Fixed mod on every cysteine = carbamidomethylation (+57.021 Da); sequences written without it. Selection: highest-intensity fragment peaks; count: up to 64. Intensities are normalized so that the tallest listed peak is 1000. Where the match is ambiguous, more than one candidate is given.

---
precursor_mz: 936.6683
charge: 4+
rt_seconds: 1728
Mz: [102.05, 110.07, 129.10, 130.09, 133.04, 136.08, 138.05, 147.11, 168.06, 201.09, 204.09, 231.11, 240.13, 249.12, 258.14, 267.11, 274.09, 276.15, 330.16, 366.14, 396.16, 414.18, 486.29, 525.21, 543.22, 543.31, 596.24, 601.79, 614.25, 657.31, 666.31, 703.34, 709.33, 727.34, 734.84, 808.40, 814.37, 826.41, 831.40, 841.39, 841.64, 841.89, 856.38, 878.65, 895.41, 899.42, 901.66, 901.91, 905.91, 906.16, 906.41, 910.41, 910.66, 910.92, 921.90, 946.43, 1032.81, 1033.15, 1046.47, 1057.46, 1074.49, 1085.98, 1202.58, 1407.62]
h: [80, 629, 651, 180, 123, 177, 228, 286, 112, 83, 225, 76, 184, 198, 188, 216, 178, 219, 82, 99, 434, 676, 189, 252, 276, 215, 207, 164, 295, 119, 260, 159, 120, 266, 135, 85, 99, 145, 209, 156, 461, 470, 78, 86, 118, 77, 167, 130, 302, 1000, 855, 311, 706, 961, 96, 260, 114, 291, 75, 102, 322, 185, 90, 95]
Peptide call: no reliable match
Precursor neutral mass: 3742.644 Da

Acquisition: In terms of species, the sample is from Equus caballus. Experimental condition: material: pregnant mare serum gonadotropin product; product: company B. Proteolytic enzyme: trypsin. The experiment used Q Exactive as its mass spectrometer.